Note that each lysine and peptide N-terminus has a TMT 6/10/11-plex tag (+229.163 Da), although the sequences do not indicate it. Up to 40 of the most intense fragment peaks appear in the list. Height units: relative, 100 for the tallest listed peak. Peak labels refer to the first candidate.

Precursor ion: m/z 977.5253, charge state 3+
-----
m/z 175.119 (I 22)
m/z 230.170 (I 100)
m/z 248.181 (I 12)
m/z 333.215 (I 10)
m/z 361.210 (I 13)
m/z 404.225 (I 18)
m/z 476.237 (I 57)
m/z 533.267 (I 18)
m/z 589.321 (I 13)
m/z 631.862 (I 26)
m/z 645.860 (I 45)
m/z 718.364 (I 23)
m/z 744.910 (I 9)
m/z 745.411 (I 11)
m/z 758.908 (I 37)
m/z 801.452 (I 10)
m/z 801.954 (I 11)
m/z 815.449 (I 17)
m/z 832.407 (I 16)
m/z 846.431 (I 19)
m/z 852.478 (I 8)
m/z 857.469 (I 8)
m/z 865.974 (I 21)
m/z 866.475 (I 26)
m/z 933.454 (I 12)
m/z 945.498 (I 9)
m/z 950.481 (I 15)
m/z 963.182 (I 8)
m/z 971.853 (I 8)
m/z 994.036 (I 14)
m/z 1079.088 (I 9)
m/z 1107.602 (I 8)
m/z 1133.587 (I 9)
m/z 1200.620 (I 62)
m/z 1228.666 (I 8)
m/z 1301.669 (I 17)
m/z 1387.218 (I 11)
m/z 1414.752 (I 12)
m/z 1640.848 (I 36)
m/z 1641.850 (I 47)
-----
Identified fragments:
230.170: whole tag
1200.620: y11
476.237: b2
1641.850: y15 13C
645.860: b7^2+
758.908: b9^2+
1640.848: y15
866.475: b11^2+ 13C
718.364: b4
175.119: y1
865.974: b11^2+
846.431: y7
533.267: y4
404.225: y3
815.449: b10^2+
1301.669: y12
832.407: b5
361.210: b1
589.321: b3
933.454: b6
1414.752: y13
333.215: a1
945.498: y8
971.853: p-17^3+
Putative peptide: MDLENTKPELTPSAVALEETQR (99%)
Modified residues: only the fixed ones | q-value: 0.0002 | Order taken from the database: P8-E9, P12-A14, A16-E18, T20-Q21

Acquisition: The material is from Drosophila melanogaster. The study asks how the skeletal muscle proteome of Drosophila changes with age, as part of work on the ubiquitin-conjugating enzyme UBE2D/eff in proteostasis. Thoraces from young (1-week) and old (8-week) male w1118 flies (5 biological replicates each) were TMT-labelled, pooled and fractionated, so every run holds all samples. The sample: run type: fraction series; strain: w1118; material: thorax (skeletal muscle), male; mixed conditions: age 1 week and 8 weeks; fraction: 13. Protease used: trypsin. Fragmentation was carried out by HCD, with Orbitrap Fusion as the instrument.